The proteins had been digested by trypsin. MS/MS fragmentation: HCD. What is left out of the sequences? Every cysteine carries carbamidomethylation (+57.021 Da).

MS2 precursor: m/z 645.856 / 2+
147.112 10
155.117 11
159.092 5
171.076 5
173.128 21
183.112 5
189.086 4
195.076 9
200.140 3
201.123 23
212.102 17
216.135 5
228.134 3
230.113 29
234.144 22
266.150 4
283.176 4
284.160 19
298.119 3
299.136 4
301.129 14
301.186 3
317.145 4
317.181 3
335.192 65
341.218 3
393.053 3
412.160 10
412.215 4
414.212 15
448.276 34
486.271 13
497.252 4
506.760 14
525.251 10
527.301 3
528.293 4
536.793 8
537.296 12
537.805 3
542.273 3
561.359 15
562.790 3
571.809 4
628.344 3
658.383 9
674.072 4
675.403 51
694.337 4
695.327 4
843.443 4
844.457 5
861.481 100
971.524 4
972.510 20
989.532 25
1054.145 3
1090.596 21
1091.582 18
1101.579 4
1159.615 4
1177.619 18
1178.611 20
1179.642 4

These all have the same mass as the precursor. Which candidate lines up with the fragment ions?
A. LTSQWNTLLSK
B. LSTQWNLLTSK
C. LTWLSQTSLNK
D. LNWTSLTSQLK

(B)
In terms of matched b and y ions, the counts are 7 for A, 11 for B, 2 for C and 4 for D.

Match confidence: secure
Ions assigned:
y1+ 147.112
immonium W 159.092
ST-H2O internal 171.076
a2+ 173.128
b2-H2O+ 183.112
ST internal 189.086
NL-CO internal 200.140
b2+ 201.123
TQ-H2O internal 212.102
y2-H2O+ 216.135
NL internal 228.134
TQ internal 230.113
y2+ 234.144
b3-H2O+ 284.160
STQ-H2O internal 299.136
WN internal 301.129
STQ internal 317.145
y3-H2O+ 317.181
y3+ 335.192
NLL internal 341.218
b4-H2O+ 412.215
WNL internal 414.212
y4+ 448.276
y8-H2O++ 486.271
y9-H2O++ 536.793
QWNL internal 542.273
y5+ 561.359
y6-NH3+ 658.383
y6+ 675.403
y7-NH3+ 844.457
y7+ 861.481
y8-H2O+ 971.524
y8-NH3+ 972.510
y8+ 989.532
y9+ 1090.596
y10-H2O+ 1159.615
y10+ 1177.619